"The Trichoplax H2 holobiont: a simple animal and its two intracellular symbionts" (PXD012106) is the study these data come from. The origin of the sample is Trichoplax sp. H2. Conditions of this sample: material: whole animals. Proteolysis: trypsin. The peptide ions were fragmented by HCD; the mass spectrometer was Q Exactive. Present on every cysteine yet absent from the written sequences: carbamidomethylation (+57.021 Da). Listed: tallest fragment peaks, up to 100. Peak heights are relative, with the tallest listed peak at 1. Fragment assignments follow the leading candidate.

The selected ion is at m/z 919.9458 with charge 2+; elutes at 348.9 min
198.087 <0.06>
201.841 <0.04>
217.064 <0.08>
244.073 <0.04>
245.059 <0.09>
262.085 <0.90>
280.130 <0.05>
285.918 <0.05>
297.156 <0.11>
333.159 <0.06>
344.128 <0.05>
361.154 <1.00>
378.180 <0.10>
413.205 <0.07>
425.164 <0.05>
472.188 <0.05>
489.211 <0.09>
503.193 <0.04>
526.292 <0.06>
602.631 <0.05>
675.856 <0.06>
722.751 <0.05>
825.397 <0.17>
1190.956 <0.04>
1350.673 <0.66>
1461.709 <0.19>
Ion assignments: 825.397 -> y7, 1350.673 -> y12, 262.085 -> b2, 361.154 -> b3, 489.211 -> b4, 1461.709 -> y13-NH3, 198.087 -> b2-CH4SO, 244.073 -> b2-H2O, 245.059 -> b2-NH3, 297.156 -> b3-CH4SO, 344.128 -> b3-NH3, 472.188 -> b4-NH3, 333.159 -> a3, 413.205 -> PSEV internal
Putative peptide: M(ox)NVQPSEVIFLDDSTK
Confidence in the match: fairly confident
Not ruled out: -
Mods: oxidation on M1
Formula: C79H127N19O29S
Monoisotopic mass: 1837.8768 Da
Stretches of unproven order: M1-N2, P5-I9, F10-K16